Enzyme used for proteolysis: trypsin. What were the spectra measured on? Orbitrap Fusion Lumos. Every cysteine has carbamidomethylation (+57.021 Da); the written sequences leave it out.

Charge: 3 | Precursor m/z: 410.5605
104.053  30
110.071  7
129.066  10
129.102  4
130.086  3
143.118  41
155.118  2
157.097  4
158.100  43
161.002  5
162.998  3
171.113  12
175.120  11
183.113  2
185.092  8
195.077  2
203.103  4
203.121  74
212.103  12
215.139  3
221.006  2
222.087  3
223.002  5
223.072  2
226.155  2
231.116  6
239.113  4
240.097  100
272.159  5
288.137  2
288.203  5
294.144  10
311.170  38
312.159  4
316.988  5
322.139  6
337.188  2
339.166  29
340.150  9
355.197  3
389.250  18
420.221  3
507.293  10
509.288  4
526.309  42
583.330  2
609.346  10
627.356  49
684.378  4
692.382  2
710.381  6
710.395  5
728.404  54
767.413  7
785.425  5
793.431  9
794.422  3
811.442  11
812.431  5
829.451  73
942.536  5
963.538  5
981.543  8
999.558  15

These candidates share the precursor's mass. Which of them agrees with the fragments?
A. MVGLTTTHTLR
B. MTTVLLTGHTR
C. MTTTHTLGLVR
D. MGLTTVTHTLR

Chosen: A (MVGLTTTHTLR).

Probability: 0.99
Annotation: y1 +R (175.120), y2 +L (288.203), y3 +T (389.250), y4 +H (526.309), y5 +T (627.356), y6 +T (728.404), y7 +T (829.451), y8 +L (942.536), y9 +G (999.558), b2 +MV (231.116), b3 +G (288.137), y4-NH3 (509.288), y5-H2O (609.346), y6-H2O (710.395), y7-H2O (811.442), y7-NH3 (812.431), y9-H2O (981.543), a2 (203.121), internal-VG-CO (129.102), internal-GL-CO (143.118), internal-VG (157.097), internal-GL (171.113), internal-TT-H2O (185.092), internal-TT (203.103), internal-LT (215.139), internal-TH (239.113), internal-GLT (272.159), imm(M) (104.053), imm(H) (110.071)